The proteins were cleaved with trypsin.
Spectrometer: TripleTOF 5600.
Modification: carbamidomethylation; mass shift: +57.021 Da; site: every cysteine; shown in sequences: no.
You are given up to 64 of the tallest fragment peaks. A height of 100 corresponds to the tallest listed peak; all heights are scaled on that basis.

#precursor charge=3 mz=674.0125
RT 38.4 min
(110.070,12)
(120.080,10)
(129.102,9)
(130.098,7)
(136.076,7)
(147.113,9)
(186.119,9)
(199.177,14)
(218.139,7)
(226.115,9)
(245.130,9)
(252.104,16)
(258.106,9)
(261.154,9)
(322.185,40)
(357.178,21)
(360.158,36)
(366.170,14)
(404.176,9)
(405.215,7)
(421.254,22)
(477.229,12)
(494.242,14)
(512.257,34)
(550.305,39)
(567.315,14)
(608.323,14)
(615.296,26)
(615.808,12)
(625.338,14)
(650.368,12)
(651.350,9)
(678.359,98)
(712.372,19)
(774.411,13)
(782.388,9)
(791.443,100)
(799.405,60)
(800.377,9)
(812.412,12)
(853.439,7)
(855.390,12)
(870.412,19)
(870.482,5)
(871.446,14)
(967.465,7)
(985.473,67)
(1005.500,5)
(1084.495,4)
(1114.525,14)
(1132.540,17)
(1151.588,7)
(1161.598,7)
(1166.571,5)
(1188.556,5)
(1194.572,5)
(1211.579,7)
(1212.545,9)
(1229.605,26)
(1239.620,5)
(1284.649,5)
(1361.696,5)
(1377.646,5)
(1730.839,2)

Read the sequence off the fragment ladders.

The neutral mass calculated from the precursor m/z 674.0125 and charge 3+ is 2019.016 Da.

y series read C-terminus first; origin at water plus a proton (19.018):
y1 147.113: +128.095 = K
y2 261.154: +114.041 = N
y4 512.257: +251.103 = maybe H + N; order not shown
y5 625.338: +113.081 = L/I
y6 712.372: +87.034 = S
y7 799.405: +87.033 = S
y 985.473: +186.068 = maybe W, or A + D, or E + G; order not shown
y 1132.540: +147.067 = F
y 1229.605: +97.065 = P
Between the last y ion and the whole peptide (MH+): 790.42 = unidentified residues

The b series goes from the N-terminus, and its starting value is a proton (1.007):
b 322.185: +321.178 = unidentified residues
b 421.254: +99.069 = V
b 550.305: +129.051 = E
b 678.359: +128.054 = Q
b 791.443: +113.084 = L/I

The steps fix [gap 321.178]VEQLPF[gap 186.068]SSL[gap 251.103]NK, where a mass stands for residues that they leave open. I and L are not distinguished.

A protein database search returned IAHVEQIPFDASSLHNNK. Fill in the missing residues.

Gap 321.178 -> IAH (321.180)
Gap 186.068 -> DA (186.064)
Gap 251.103 -> HN (251.102)
Calculated mass 2019.017 Da; observed 2019.016 Da.

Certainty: 99%
Explained peaks:
147.113 y1
261.154 y2
512.257 y4
625.338 y5
712.372 y6
799.405 y7
985.473 y9
1132.540 y10
1229.605 y11
615.296 y11²⁺
800.377 y14²⁺
322.185 b3
421.254 b4
550.305 b5
678.359 b6
791.443 b7
129.102 y1-H2O
608.323 y5-NH3
782.388 y7-NH3
967.465 y9-H2O
1114.525 y10-H2O
1211.579 y11-H2O
1212.545 y11-NH3
774.411 b7-NH3
870.482 b8-H2O
871.446 b16-H2O²⁺
245.130 internal PF
258.106 internal EQ
357.178 internal VEQ
110.070 imm. H
120.080 imm. F